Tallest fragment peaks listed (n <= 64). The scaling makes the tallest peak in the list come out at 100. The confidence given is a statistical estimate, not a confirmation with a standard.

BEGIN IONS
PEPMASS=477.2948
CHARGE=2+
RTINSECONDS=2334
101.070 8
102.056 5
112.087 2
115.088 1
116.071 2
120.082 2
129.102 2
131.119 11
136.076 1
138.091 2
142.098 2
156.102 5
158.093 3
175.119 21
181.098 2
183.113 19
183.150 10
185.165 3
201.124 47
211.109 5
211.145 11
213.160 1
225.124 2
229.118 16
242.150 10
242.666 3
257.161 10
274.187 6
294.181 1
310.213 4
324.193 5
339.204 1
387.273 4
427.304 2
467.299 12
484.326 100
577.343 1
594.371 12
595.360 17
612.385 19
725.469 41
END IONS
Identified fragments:
- Q immonium, 101.070
- a1, 102.056
- R-NH3 immonium, 112.087
- y1-NH3, 158.093
- y1, 175.119
- int. PI-CO, 183.150
- int. VL-CO, 185.165
- a2, 201.124
- b2-H2O, 211.109
- int. PI, 211.145
- int. VL, 213.160
- b2, 229.118
- int. LQ, 242.150
- y4^2, 242.666
- y2-NH3, 257.161
- y2, 274.187
- int. PIV, 310.213
- b3-H2O, 324.193
- int. LQP, 339.204
- y3, 387.273
- y4-NH3, 467.299
- y4, 484.326
- y5-NH3, 595.360
- y5, 612.385
- y6, 725.469
ID: EVLQPIVR
Match probability: 99%
Mods: none
Calculated monoisotopic mass: 952.5706 Da
Precursor mass error: +4.7 ppm
Share of listed intensity explained: 84%
Cleavages seen: 6 of 7
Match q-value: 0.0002
Source protein: M18 family aminopeptidase (apeB, A0A0B7GVI8)
Order taken from the database: E1-V2

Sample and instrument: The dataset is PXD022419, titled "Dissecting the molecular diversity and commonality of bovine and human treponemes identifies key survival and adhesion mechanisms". Sample details: material: cell pellet. enzyme=trypsin. For these measurements the instrument was Q Exactive.